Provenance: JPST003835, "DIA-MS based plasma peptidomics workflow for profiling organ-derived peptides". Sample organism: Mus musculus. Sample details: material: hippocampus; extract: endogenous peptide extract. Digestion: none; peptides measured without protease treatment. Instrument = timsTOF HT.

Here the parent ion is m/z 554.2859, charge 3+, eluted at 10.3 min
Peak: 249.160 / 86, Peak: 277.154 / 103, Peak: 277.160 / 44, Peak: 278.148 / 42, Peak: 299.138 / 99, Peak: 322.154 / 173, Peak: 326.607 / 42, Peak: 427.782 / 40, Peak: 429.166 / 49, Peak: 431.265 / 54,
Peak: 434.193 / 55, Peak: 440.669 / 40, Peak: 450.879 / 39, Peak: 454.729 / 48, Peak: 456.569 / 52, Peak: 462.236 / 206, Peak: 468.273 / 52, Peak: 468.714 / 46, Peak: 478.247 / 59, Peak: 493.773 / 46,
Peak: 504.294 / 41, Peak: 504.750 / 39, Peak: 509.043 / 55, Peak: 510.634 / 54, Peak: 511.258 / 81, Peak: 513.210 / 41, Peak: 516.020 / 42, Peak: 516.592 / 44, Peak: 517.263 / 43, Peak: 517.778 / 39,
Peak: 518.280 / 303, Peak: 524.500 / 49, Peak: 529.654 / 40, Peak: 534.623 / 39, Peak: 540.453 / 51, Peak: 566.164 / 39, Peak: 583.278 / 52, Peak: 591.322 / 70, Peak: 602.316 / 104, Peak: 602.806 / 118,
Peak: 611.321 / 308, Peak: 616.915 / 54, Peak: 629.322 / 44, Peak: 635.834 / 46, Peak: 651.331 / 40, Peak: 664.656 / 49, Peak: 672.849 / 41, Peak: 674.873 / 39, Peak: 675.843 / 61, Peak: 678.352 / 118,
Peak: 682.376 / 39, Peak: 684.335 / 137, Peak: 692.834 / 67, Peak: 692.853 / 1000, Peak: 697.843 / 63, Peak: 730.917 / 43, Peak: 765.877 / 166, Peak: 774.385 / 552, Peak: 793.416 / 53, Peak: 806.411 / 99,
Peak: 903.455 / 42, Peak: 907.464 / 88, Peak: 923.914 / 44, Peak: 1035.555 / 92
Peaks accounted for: 249.160 a2, 277.154 b2, 462.236 y11 3+, 478.247 internal YWK, 504.294 y4, 513.210 internal YYW, 516.592 y12 3+, 518.280 y9 2+, 591.322 y5, 602.316 y10-H2O 2+, 602.806 y10-NH3 2+, 611.321 y10 2+, 678.352 y6, 684.335 y11-NH3 2+, 692.853 y11 2+, 765.877 y12-NH3 2+, 774.385 y12 2+, 806.411 y7, 907.464 y8, 1035.555 y9
Proposed sequence: IYYWKTQSSSKRN
P(correct): 99%
Modifications: none | Calculated monoisotopic mass: 1659.8369 Da | Cleavages seen: 9 of 12 | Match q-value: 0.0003 | Neutral mass: 1659.836 Da | Order not shown by the fragments: S10-N13